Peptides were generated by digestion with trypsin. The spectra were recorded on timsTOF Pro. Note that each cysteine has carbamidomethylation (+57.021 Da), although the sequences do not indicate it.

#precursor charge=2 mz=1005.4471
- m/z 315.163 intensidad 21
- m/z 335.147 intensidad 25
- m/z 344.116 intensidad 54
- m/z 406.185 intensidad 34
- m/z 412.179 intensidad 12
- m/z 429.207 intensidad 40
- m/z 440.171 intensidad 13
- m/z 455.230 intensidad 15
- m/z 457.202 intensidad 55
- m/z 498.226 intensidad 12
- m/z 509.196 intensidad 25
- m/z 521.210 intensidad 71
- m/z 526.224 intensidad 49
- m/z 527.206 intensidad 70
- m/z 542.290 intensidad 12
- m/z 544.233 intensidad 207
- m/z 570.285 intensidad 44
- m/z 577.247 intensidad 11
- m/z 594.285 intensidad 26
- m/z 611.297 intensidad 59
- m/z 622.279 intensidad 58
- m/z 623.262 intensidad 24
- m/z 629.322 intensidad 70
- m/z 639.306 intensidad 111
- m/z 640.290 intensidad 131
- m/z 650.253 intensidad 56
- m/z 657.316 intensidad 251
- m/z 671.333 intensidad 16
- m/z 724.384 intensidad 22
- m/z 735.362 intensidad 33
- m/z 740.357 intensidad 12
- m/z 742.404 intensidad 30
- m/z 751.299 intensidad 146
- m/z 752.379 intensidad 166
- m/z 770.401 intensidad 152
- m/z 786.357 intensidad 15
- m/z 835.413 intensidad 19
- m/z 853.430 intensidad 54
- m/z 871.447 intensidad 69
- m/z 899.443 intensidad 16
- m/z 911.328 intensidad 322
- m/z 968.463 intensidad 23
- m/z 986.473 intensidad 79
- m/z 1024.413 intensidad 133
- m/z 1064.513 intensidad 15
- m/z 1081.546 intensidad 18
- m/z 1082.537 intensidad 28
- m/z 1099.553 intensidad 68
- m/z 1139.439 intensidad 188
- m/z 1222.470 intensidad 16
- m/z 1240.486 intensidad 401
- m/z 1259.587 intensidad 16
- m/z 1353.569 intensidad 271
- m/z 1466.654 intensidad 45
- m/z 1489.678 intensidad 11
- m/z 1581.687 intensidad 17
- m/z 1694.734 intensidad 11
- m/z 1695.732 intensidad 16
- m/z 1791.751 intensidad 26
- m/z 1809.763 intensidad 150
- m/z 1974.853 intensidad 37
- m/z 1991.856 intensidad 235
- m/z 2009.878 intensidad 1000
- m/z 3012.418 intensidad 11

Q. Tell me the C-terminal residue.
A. Residue: arginine (R).

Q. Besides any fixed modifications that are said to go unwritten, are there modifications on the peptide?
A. No reportable modification.

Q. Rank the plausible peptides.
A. SINNDIITDICTEDACR, 0.99

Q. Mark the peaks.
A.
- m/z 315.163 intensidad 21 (b3)
- m/z 335.147 intensidad 25 (y2)
- m/z 344.116 intensidad 54 (internal-NND)
- m/z 406.185 intensidad 34 (y3)
- m/z 412.179 intensidad 12 (b4-NH3)
- m/z 429.207 intensidad 40 (b4)
- m/z 440.171 intensidad 13 (unknown)
- m/z 455.230 intensidad 15 (unknown)
- m/z 457.202 intensidad 55 (internal-INND)
- m/z 498.226 intensidad 12 (unknown)
- m/z 509.196 intensidad 25 (unknown)
- m/z 521.210 intensidad 71 (y4)
- m/z 526.224 intensidad 49 (b5-H2O)
- m/z 527.206 intensidad 70 (b5-NH3)
- m/z 542.290 intensidad 12 (unknown)
- m/z 544.233 intensidad 207 (b5)
- m/z 570.285 intensidad 44 (unknown)
- m/z 577.247 intensidad 11 (unknown)
- m/z 594.285 intensidad 26 (unknown)
- m/z 611.297 intensidad 59 (unknown)
- m/z 622.279 intensidad 58 (unknown)
- m/z 623.262 intensidad 24 (unknown)
- m/z 629.322 intensidad 70 (a6)
- m/z 639.306 intensidad 111 (b6-H2O)
- m/z 640.290 intensidad 131 (b6-NH3)
- m/z 650.253 intensidad 56 (y5)
- m/z 657.316 intensidad 251 (b6)
- m/z 671.333 intensidad 16 (unknown)
- m/z 724.384 intensidad 22 (unknown)
- m/z 735.362 intensidad 33 (unknown)
- m/z 740.357 intensidad 12 (unknown)
- m/z 742.404 intensidad 30 (a7)
- m/z 751.299 intensidad 146 (y6)
- m/z 752.379 intensidad 166 (unknown)
- m/z 770.401 intensidad 152 (b7)
- m/z 786.357 intensidad 15 (unknown)
- m/z 835.413 intensidad 19 (unknown)
- m/z 853.430 intensidad 54 (b8-H2O)
- m/z 871.447 intensidad 69 (b8)
- m/z 899.443 intensidad 16 (unknown)
- m/z 911.328 intensidad 322 (y7)
- m/z 968.463 intensidad 23 (b9-H2O)
- m/z 986.473 intensidad 79 (b9)
- m/z 1024.413 intensidad 133 (y8)
- m/z 1064.513 intensidad 15 (unknown)
- m/z 1081.546 intensidad 18 (b10-H2O)
- m/z 1082.537 intensidad 28 (b10-NH3)
- m/z 1099.553 intensidad 68 (b10)
- m/z 1139.439 intensidad 188 (y9)
- m/z 1222.470 intensidad 16 (y10-H2O)
- m/z 1240.486 intensidad 401 (y10)
- m/z 1259.587 intensidad 16 (b11)
- m/z 1353.569 intensidad 271 (y11)
- m/z 1466.654 intensidad 45 (y12)
- m/z 1489.678 intensidad 11 (b13)
- m/z 1581.687 intensidad 17 (y13)
- m/z 1694.734 intensidad 11 (unknown)
- m/z 1695.732 intensidad 16 (y14)
- m/z 1791.751 intensidad 26 (y15-H2O)
- m/z 1809.763 intensidad 150 (y15)
- m/z 1974.853 intensidad 37 (unknown)
- m/z 1991.856 intensidad 235 (unknown)
- m/z 2009.878 intensidad 1000 (precursor)
- m/z 3012.418 intensidad 11 (unknown)

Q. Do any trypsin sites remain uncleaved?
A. None.